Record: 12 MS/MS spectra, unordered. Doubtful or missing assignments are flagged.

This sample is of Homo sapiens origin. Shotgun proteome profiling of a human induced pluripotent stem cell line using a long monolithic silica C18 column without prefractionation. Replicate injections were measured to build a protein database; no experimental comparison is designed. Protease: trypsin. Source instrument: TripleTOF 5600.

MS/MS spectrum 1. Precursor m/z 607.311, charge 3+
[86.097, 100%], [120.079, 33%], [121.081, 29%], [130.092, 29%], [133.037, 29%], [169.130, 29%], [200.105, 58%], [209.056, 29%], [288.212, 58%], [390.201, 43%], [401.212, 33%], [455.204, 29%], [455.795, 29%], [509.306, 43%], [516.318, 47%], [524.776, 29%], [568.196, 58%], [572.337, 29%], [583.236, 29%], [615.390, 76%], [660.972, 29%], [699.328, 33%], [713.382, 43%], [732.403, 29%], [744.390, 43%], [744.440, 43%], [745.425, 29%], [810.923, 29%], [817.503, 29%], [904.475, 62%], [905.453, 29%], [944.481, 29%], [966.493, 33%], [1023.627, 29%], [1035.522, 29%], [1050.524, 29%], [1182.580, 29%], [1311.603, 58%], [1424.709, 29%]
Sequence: AQPVIEFMC(cam)EVLDIR
Probability correct: 0.99
Elemental formula: C80H130N20O24S2
Explained peaks: 288.212 y2; 516.318 y4; 615.390 y5; 744.440 y6; 904.475 y7; 1035.522 y8; 1182.580 y9; 1311.603 y10; 1424.709 y11; 810.923 y13^2+; 200.105 b2; 509.306 b5; 568.196 int EFMC(cam); 86.097 imm L/I; 120.079 imm F

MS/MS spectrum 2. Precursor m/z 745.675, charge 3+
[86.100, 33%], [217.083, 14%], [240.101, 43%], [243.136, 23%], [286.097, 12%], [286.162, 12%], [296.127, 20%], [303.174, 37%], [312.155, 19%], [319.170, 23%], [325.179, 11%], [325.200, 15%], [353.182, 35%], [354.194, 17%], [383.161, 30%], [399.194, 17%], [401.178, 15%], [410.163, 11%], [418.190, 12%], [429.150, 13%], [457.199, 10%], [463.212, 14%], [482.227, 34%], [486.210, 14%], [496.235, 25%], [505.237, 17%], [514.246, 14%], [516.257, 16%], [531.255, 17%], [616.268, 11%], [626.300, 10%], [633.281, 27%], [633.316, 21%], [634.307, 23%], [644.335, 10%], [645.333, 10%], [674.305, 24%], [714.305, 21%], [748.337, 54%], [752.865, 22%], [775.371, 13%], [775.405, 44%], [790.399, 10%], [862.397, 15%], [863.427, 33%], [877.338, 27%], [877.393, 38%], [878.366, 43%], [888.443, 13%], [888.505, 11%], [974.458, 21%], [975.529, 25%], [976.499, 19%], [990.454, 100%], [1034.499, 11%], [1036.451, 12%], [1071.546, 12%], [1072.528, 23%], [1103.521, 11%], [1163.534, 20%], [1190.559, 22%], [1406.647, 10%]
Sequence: (pyro)-QQIESYPTDSILEDQSDQR
Probability correct: 0.99
Elemental formula: C93H143N25O39
Explained peaks: 303.174 y2; 505.237 y4; 748.337 y6; 990.454 y8; 1103.521 y9; 1190.559 y10; 1406.647 y12; 877.393 y15^2+; 240.101 b2; 353.182 b3; 482.227 b4; 401.178 y3-NH3; 616.268 y5-NH3; 714.305 b6-H2O

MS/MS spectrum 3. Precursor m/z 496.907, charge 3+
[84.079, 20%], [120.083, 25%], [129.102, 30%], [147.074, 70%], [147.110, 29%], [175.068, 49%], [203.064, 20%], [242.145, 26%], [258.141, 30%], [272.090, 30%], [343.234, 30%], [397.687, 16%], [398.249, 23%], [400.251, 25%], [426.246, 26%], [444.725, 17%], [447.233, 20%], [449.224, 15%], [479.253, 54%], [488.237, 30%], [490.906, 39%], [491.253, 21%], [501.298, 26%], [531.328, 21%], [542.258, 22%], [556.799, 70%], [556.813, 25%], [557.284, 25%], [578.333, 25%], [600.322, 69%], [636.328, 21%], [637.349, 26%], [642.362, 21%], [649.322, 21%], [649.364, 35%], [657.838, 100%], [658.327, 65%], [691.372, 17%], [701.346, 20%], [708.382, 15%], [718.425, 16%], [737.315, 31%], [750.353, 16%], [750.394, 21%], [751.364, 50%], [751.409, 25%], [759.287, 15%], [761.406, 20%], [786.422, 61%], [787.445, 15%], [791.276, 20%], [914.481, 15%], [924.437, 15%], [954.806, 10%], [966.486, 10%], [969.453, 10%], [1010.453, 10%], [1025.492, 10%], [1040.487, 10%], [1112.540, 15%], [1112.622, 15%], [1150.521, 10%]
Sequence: SSDSPTQHAVGFQK
Probability correct: 0.99
Elemental formula: C63H97N19O23
Explained peaks: 147.110 y1; 479.253 y4; 578.333 y5; 649.364 y6; 786.422 y7; 914.481 y8; 556.799 y10^2+; 600.322 y11^2+; 657.838 y12^2+; 701.346 y13^2+; 1010.453 b10; 129.102 y1-H2O; 258.141 y2-NH3; 449.224 y8-NH3^2+; 649.322 y12-NH3^2+; 272.090 b3-H2O; 147.074 a2; 490.906 p-H2O^3+; 203.064 int SD; 84.079 imm K-NH3; 120.083 imm F

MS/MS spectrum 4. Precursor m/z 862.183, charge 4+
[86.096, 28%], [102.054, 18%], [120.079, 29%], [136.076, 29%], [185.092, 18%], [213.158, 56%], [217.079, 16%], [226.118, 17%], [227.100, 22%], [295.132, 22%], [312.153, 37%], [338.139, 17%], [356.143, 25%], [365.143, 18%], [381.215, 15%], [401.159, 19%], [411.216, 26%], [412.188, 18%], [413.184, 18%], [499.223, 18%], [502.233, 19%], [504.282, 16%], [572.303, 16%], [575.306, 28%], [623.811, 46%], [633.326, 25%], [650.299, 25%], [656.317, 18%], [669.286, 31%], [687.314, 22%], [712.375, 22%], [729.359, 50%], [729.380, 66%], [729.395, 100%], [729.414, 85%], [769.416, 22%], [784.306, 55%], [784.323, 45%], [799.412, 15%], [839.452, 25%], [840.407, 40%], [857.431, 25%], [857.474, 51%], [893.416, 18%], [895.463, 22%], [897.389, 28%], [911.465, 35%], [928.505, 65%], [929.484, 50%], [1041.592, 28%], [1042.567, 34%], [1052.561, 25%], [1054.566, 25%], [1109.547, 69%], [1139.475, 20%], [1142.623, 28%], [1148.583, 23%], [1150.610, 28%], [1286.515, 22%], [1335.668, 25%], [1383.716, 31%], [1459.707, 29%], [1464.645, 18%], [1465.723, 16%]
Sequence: VLLPAQDQEDPEEFYVLSETTLAQPQSLER
Probability correct: 0.60
Explained peaks: 504.282 y4; 729.395 y6; 857.431 y7; 928.505 y8; 1041.592 y9; 1142.623 y10; 213.158 b2; 1109.547 b10; 1335.668 b12; 712.375 y6-NH3; 839.452 y7-H2O; 840.407 y7-NH3; 911.465 y8-NH3; 412.188 int PAQD; 669.286 int PAQDQE; 86.096 imm L/I; 102.054 imm E; 120.079 imm F; 136.076 imm Y

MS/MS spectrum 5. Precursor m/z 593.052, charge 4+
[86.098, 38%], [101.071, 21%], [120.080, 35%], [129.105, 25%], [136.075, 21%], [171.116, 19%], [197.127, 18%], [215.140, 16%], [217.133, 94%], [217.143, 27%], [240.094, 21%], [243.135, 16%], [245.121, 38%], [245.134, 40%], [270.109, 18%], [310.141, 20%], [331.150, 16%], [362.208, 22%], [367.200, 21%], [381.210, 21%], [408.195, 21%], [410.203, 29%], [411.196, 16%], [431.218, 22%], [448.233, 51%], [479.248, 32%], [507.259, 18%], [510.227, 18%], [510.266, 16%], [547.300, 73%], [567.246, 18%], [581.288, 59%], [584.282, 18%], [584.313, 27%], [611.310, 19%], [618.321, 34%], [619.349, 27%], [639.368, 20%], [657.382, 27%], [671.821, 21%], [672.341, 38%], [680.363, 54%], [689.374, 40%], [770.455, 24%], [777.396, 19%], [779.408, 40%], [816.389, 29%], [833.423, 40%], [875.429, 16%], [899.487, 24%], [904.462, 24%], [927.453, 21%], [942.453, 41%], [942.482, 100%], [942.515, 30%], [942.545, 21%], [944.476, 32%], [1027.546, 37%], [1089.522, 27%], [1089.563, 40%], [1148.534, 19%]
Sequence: KQIWTLEQPPDEAGSAAVC(cam)LR
Probability correct: 0.99
Elemental formula: C103H165N29O33S
Explained peaks: 448.233 y3; 547.300 y4; 689.374 y6; 833.423 y8; 904.462 y9; 1148.534 y11; 671.821 y13^2+; 770.455 b6; 899.487 b7; 1027.546 b8; 672.341 y6-NH3; 816.389 y8-NH3; 120.080 b2-H2O^2+; 639.368 b5-H2O; 1089.522 b20-NH3^2+; 310.141 int PPD; 86.098 imm L/I; 101.071 imm Q

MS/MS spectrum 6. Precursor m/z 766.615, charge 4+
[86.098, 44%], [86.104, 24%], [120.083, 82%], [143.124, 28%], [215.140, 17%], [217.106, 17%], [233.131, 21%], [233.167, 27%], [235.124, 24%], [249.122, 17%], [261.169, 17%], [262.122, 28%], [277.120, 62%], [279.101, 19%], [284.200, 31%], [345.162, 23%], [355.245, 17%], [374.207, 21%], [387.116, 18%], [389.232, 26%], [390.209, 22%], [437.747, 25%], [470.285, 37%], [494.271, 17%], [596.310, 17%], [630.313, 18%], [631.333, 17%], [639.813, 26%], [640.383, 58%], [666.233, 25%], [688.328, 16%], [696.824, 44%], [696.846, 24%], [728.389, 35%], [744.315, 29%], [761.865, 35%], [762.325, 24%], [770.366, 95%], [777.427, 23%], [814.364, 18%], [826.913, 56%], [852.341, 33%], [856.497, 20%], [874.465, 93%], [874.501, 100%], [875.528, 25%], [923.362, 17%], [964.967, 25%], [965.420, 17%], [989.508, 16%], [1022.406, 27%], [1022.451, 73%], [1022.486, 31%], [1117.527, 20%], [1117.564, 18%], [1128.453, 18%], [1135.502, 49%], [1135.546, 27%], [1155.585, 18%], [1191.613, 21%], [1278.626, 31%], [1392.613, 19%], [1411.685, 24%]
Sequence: AVLAC(cam)C(cam)SPYLFEIFNSDSDPHGISHVK
Probability correct: 0.90
Elemental formula: C136H203N35O42S2
Explained peaks: 470.285 y4; 640.383 y6; 777.427 y7; 389.232 y7^2+; 874.501 y8; 437.747 y8^2+; 989.508 y9; 1278.626 y12; 639.813 y12^2+; 696.824 y13^2+; 770.366 y14^2+; 826.913 y15^2+; 964.967 y17^2+; 284.200 b3; 762.325 b7; 1022.451 b9; 1135.546 b10; 856.497 y8-H2O; 688.328 y13-NH3^2+; 761.865 y14-NH3^2+; 744.315 b7-H2O; 1117.527 b10-H2O; 262.122 int FN; 277.120 int FE; 345.162 int LAC(cam); 86.098 imm L/I; 120.083 imm F

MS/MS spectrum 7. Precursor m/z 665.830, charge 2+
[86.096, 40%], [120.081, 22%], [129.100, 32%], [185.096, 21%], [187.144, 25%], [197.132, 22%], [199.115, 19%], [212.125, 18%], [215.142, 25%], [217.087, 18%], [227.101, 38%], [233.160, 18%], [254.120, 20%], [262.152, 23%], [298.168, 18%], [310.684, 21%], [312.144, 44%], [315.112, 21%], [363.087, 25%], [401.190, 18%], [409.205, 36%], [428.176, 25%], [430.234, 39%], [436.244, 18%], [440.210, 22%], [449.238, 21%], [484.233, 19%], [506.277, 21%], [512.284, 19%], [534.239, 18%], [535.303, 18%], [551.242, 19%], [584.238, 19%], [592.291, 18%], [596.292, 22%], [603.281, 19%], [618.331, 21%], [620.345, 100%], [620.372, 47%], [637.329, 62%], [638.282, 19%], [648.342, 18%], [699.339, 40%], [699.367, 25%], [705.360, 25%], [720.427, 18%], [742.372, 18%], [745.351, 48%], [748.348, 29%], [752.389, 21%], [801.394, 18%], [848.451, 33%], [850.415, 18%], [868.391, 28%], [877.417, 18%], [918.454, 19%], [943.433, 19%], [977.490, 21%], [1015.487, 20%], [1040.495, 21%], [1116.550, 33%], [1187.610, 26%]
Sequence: LTTFYGAFGPEK
Probability correct: 0.90
Elemental formula: C64H91N13O18
Explained peaks: 430.234 y4; 648.342 y6; 705.360 y7; 1015.487 y9; 1116.550 y10; 215.142 b2; 850.415 y8-H2O; 197.132 b2-H2O; 187.144 a2; 86.096 imm L/I; 120.081 imm F

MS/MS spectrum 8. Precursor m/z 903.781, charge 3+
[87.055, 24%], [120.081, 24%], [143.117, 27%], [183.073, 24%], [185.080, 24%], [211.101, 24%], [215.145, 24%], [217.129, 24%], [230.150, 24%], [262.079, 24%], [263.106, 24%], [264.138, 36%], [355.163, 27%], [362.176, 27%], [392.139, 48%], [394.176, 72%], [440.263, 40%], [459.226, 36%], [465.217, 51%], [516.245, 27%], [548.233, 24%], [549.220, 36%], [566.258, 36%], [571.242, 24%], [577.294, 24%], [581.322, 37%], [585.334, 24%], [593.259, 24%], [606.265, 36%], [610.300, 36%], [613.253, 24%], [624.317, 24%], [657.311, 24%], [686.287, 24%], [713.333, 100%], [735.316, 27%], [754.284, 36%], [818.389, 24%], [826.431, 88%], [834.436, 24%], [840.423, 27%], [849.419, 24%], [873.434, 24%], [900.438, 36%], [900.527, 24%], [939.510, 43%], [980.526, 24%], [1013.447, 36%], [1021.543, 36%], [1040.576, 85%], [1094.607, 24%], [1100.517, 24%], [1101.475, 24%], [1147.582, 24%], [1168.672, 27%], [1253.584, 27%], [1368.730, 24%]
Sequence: FDVFEDFISPTTAAQTLLFTAC(cam)SK
Probability correct: 0.90
Elemental formula: C124H185N27O39S
Explained peaks: 394.176 y3; 465.217 y4; 566.258 y5; 713.333 y6; 826.431 y7; 939.510 y8; 263.106 b2; 362.176 b3; 1013.447 b8; 1100.517 b9; 840.423 y16-NH3^2+; 735.316 b6-H2O; 120.081 imm F

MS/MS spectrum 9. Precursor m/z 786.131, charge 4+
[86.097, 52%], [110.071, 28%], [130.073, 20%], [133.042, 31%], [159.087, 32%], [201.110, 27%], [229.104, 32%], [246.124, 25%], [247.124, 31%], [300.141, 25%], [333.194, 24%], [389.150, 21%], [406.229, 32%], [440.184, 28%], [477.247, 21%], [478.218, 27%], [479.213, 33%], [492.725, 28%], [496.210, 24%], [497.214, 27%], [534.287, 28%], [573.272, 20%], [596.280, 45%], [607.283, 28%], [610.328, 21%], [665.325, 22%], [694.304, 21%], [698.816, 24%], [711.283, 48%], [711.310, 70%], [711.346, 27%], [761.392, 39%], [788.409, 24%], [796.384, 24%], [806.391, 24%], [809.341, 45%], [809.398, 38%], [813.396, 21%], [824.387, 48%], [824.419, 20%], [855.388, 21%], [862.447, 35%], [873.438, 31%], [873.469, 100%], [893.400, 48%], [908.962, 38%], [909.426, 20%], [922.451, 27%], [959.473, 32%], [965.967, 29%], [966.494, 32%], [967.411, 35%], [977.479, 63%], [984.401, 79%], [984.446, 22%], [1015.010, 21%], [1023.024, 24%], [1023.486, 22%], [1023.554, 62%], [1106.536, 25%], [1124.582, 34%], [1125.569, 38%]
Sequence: SQHSGVDIC(cam)INNAGLARPDTLLSGSTSGWK
Probability correct: 0.90
Elemental formula: C132H213N41O46S
Explained peaks: 333.194 y2; 477.247 y4; 665.325 y6; 922.451 y9; 788.409 y15^2+; 873.469 y17^2+; 1023.024 y20^2+; 440.184 b4; 497.214 b5; 596.280 b6; 711.310 b7; 824.387 b8; 984.401 b9; 698.816 b13^2+; 806.391 b8-H2O; 967.411 b9-NH3; 389.150 int DIC(cam); 86.097 imm L/I; 110.071 imm H; 133.042 imm C(cam)

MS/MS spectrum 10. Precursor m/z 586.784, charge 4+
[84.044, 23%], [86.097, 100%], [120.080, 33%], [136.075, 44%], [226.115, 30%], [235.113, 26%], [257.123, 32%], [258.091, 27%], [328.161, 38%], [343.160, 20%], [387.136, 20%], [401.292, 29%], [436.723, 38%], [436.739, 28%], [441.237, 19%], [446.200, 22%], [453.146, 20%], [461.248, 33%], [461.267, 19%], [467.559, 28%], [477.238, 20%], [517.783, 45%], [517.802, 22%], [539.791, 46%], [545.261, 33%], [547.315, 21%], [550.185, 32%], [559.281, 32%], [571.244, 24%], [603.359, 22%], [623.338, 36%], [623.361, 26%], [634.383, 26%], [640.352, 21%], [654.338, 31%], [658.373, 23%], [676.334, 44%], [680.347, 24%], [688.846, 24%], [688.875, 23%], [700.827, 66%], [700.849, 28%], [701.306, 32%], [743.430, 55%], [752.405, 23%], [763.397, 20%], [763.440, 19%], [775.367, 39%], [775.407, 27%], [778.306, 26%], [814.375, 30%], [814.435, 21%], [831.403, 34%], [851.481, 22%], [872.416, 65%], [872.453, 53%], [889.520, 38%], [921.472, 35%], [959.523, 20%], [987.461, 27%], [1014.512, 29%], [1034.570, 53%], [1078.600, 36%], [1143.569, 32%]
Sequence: GAQAIFNELPC(cam)EYVEPHELK
Probability correct: 0.90
Elemental formula: C105H158N26O33S
Explained peaks: 623.361 y5; 752.405 y6; 1014.512 y8; 1143.569 y9; 700.827 y11^2+; 467.559 y11^3+; 257.123 b3; 328.161 b4; 441.237 b5; 831.403 b8; 814.375 b8-NH3; 387.136 int PC(cam)E; 453.146 int C(cam)EY; 778.306 int PC(cam)EYVE; 84.044 imm E-H2O; 86.097 imm L/I; 120.080 imm F; 136.075 imm Y

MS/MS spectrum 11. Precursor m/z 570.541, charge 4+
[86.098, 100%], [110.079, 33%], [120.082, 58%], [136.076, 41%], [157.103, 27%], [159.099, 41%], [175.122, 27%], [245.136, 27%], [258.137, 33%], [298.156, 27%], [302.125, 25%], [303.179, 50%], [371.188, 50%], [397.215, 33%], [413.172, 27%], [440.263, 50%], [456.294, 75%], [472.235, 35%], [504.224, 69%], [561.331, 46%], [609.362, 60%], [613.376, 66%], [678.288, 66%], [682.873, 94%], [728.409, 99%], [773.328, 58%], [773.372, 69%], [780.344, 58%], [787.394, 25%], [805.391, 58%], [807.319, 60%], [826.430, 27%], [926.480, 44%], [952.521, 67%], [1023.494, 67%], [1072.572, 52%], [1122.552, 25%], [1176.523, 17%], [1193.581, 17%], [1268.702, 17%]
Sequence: IEQLLTSDWAVHIPEEDQR
Probability correct: 0.90
Elemental formula: C100H155N27O34
Explained peaks: 175.122 y1; 303.179 y2; 773.328 y6; 1023.494 y8; 1122.552 y9; 1193.581 y10; 371.188 b3; 86.098 imm L/I

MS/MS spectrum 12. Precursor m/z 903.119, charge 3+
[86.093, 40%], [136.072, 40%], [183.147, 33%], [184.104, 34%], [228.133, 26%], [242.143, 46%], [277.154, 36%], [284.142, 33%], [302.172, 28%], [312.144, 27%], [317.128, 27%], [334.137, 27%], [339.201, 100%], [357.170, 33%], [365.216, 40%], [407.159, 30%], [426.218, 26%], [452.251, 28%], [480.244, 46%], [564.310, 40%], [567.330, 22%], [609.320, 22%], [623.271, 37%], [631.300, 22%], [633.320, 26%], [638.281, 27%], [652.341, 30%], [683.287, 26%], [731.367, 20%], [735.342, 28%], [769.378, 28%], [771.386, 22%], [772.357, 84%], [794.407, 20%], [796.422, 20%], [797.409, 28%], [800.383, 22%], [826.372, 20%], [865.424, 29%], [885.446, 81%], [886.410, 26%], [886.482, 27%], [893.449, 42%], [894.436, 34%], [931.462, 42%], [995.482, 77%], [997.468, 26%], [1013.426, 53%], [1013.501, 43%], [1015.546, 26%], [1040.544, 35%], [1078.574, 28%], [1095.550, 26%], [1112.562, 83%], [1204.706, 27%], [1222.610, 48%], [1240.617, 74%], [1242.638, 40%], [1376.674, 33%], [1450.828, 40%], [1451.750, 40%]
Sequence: IIQDYYC(cam)TLSPLQVQLYEDFAK
Probability correct: 0.90
Elemental formula: C125H187N27O38S
Explained peaks: 365.216 y3; 480.244 y4; 772.357 y6; 885.446 y7; 1013.501 y8; 1112.562 y9; 1240.617 y10; 865.424 y21^3+; 633.320 b5; 995.482 y8-H2O; 1095.550 y9-NH3; 1222.610 y10-H2O; 452.251 b4-H2O; 302.172 int TLS; 334.137 int DFA; 339.201 int PLQ